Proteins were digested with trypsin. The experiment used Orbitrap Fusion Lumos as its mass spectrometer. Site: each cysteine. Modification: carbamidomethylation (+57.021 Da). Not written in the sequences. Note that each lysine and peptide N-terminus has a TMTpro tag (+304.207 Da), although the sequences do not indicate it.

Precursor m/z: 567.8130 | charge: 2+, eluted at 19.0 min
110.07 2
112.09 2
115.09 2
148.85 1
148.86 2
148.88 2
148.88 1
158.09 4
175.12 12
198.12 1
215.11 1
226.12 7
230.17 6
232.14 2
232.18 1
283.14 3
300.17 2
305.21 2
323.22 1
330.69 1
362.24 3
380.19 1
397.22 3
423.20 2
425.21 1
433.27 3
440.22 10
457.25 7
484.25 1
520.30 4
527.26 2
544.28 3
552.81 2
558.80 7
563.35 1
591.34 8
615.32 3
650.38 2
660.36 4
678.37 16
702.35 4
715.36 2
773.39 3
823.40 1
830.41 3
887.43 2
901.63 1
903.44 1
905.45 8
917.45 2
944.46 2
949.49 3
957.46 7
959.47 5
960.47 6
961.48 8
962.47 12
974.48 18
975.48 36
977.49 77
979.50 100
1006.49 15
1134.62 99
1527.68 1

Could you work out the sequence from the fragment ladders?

The precursor at m/z 567.8130 with charge 2+ has a neutral mass of 1133.611 Da.

The y series goes from the C-terminus, and its starting value is water plus a proton (19.018):
y1 175.12: +156.10 = R
y2 232.14: +57.02 = G
y4 457.25: +225.11 = a gap, perhaps P + Q
y5 544.28: +87.03 = S
y6 615.32: +71.04 = A
y7 702.35: +87.03 = S
y8 773.39: +71.04 = A
Interval from the last y ion to the full peptide (MH+): 361.23 = G with the terminal +304.21

b-ion series, N-terminus onward, starting at 1.007 (a proton):
b1 362.24: +361.23 = G with the terminal +304.21
b2 433.27: +71.03 = A
b3 520.30: +87.03 = S
b4 591.34: +71.04 = A
b5 678.37: +87.03 = S

Together the steps give GASAS<225.11>GR, with each open stretch written as its mass.

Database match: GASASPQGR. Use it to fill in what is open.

225.11 Da is PQ, whose residues add up to 225.111.
Calculated mass 1133.611 Da; observed 1133.611 Da.

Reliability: near certain
Identified fragments: 175.12 -> y1, 232.14 -> y2, 457.25 -> y4, 544.28 -> y5, 615.32 -> y6, 702.35 -> y7, 773.39 -> y8, 362.24 -> b1, 433.27 -> b2, 520.30 -> b3, 591.34 -> b4, 678.37 -> b5, 158.09 -> y1-NH3, 215.11 -> y2-NH3, 440.22 -> y4-NH3, 527.26 -> y5-NH3, 660.36 -> b5-H2O, 563.35 -> a4, 650.38 -> a5, 558.80 -> p-H2O^2, 1134.62 -> p, 112.09 -> imm R-NH3, 305.21 -> whole tag